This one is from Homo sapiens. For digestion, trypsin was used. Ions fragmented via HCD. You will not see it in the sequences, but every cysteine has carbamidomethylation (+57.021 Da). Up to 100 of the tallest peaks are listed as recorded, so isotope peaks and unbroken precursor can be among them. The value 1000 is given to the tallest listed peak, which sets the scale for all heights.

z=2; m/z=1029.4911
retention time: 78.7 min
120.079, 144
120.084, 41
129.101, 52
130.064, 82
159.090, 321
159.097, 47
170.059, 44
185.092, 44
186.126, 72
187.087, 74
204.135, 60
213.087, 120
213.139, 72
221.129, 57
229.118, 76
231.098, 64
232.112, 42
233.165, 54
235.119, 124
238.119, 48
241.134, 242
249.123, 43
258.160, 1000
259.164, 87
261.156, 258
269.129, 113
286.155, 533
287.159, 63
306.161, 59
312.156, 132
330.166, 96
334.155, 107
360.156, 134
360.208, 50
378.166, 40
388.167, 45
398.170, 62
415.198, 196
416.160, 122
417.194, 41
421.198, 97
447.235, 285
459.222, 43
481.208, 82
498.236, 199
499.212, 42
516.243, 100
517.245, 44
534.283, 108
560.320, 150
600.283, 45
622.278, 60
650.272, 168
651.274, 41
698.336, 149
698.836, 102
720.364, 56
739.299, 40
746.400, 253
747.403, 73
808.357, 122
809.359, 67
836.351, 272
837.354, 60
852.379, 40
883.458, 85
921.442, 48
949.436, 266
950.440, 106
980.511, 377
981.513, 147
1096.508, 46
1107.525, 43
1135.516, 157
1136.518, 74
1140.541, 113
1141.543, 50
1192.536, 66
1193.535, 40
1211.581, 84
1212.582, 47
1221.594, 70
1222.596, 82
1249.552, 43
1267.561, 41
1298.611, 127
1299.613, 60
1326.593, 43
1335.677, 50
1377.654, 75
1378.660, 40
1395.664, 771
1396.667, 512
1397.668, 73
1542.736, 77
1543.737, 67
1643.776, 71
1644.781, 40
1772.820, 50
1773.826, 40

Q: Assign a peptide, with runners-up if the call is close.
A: WVETFPSACPHWLWGGK (firm)

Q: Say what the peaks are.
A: 120.079 is immonium F, 129.101 is y1-H2O, 159.090 is immonium W, 185.092 is int. PS, 204.135 is y2, 213.087 is int. ET-H2O, 221.129 is int. TF-CO, 229.118 is int. VE, 231.098 is int. ET, 235.119 is int. PH, 249.123 is int. TF, 258.160 is a2, 259.164 is a2 iso1, 261.156 is y3, 286.155 is b2, 287.159 is b2 iso1, 312.156 is int. VET-H2O, 330.166 is int. VET, 360.156 is int. ETF-H2O, 378.166 is int. ETF, 415.198 is b3, 416.160 is int. PSAC, 421.198 is int. PHW, 447.235 is y4, 498.236 is b4-H2O, 516.243 is b4, 517.245 is b4 iso1, 534.283 is int. PHWL, 560.320 is y5, 650.272 is int. PSACPH, 651.274 is int. PSACPH iso1, 698.336 is y12++, 698.836 is y12++ iso1, 720.364 is int. PHWLW, 746.400 is y6, 747.403 is y6 iso1, 883.458 is y7, 980.511 is y8, 981.513 is y8 iso1, 1140.541 is y9, 1141.543 is y9 iso1, 1211.581 is y10, 1212.582 is y10 iso1, 1298.611 is y11, 1299.613 is y11 iso1, 1377.654 is y12-H2O, 1378.660 is y12-H2O iso1, 1395.664 is y12, 1396.667 is y12 iso1, 1397.668 is y12 iso2, 1542.736 is y13, 1543.737 is y13 iso1, 1643.776 is y14, 1644.781 is y14 iso1, 1772.820 is y15, 1773.826 is y15 iso1

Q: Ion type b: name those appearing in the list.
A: b2, b3 and b4.

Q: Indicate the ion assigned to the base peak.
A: m/z: 258.160 | Ion: a2 | Description: the first 2 residues (WV), charge 1+, minus CO

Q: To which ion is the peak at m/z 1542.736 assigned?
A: m/z 1542.736 corresponds to y13, i.e. the last 13 residues (FPSACPHWLWGGK), charge 1+.